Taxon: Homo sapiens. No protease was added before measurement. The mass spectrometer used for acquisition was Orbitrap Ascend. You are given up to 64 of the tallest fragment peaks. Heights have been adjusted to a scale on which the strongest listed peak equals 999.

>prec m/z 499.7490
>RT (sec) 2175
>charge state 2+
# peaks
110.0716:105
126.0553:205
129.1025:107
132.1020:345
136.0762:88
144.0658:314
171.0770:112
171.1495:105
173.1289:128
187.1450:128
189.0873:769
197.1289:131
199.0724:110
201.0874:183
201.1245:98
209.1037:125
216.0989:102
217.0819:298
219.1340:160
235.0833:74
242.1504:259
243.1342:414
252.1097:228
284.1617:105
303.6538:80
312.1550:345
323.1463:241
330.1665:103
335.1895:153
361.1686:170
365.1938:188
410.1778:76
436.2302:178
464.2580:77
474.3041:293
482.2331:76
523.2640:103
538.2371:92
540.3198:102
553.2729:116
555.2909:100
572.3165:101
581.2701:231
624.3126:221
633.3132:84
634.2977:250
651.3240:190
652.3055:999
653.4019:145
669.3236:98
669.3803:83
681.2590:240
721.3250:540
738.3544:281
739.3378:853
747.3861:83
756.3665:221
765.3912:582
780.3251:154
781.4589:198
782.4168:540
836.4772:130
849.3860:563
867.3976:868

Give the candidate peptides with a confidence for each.
DTINHASQL
P(correct): 0.99

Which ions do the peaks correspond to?
110.07 [imm. H] | 132.10 [y1] | 189.09 [a2] | 199.07 [b2-18] | 209.10 [int. HA] | 216.10 [int. SQ] | 217.08 [b2] | 242.15 [y2-18] | 243.13 [y2-17] | 252.11 [int. NH] | 312.16 [b3-18] | 323.15 [int. NHA] | 330.17 [b3] | 361.17 [b7-18(2+)] | 365.19 [int. INH] | 410.18 [int. NHAS] | 436.23 [int. INHA] | 553.27 [a5] | 555.29 [y5] | 581.27 [b5] | 624.31 [a6] | 634.30 [b6-18] | 651.32 [y6-18] | 652.31 [b6] | 721.33 [b7-18] | 739.34 [b7] | 765.39 [y7-17] | 782.42 [y7] | 849.39 [b8-18] | 867.40 [b8]